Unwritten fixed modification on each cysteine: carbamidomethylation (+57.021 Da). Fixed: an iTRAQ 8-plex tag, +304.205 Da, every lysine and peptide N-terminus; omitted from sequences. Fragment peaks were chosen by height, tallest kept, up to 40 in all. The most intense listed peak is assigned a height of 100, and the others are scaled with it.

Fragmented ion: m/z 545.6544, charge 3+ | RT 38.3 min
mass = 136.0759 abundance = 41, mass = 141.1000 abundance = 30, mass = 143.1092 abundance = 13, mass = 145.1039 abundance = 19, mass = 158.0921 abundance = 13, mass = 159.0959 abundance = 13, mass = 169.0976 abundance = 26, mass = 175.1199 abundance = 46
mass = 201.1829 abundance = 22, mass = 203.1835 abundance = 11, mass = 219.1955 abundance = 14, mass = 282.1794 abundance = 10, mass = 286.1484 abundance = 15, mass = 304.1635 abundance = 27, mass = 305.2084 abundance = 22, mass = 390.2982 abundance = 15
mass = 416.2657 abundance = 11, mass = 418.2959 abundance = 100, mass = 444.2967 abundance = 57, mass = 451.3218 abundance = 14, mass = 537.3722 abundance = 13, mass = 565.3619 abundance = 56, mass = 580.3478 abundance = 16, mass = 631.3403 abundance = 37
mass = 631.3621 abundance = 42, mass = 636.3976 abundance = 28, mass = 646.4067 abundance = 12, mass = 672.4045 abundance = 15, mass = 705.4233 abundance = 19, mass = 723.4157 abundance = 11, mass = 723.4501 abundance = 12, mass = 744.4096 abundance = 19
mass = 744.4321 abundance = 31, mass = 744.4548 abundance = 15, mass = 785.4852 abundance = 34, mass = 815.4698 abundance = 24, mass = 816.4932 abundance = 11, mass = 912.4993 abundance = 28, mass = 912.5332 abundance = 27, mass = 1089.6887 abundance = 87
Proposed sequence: LFASPAISQLQR - 0.99
Modifications: only the fixed ones; Elemental formula: C67[13C]7H123N20[15N]O20; Calculated mass: 1633.9458 Da; Precursor error: -2.7 ppm; Explained intensity: 45%; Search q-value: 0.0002; Species: Felis catus; Measured neutral mass: 1633.941 Da; Order not fixed by the main ion series: S8-Q9, L10-Q11
Matched peaks: 175.1199 (y1), 416.2657 (y3), 631.3621 (y5), 744.4321 (y6), 815.4698 (y7), 912.5332 (y8), 418.2959 (b1), 565.3619 (b2), 636.3976 (b3), 158.0921 (y1-NH3), 286.1484 (y2-NH3), 705.4233 (b4-H2O), 390.2982 (a1), 537.3722 (a2), 169.0976 (internal PA), 282.1794 (internal PAI)

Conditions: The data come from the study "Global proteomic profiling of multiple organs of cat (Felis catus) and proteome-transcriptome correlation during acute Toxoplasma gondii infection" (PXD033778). The sample was prepared from Felis catus. Sample details: time: 7 days post-infection. Enzyme used for proteolysis: trypsin. Mass spectrometer: TripleTOF 5600.